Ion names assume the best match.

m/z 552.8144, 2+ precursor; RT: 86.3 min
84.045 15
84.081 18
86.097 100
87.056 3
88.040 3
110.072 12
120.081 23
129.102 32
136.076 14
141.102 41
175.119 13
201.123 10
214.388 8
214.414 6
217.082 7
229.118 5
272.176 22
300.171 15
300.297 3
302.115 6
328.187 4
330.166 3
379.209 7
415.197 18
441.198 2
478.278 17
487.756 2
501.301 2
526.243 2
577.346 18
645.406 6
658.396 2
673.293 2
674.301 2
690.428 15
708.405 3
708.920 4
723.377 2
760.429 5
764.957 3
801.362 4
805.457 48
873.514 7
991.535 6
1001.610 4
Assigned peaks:
  175.119 y1
  379.209 y3
  478.278 y4
  577.346 y5
  690.428 y6
  805.457 y7
  991.535 y8
  300.171 b2
  415.197 b3
  487.756 y8-NH3 2+
  708.405 b6-H2O
  272.176 a2
  201.123 internal DL-CO
  229.118 internal DL
  302.115 internal WD
  328.187 internal DLV
  86.097 immonium L/I
  88.040 immonium D
  120.081 immonium F
Possible identities:
* LWDLVVFGR (near certain)
Modified residues: none | Calculated monoisotopic mass: 1103.6128 Da | From protein: Chromosome transmission fidelity protein 18 homolog (Chtf18, Q8BIW9) | Position in protein: 305-313

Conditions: Sampled organism(s): Mus musculus. Recorded for this sample: material: nuclear extract; extract: GFP-trap immunoprecipitate. Proteolytic enzyme: trypsin. Fragmentation: HCD; instrument: Q Exactive HF-X.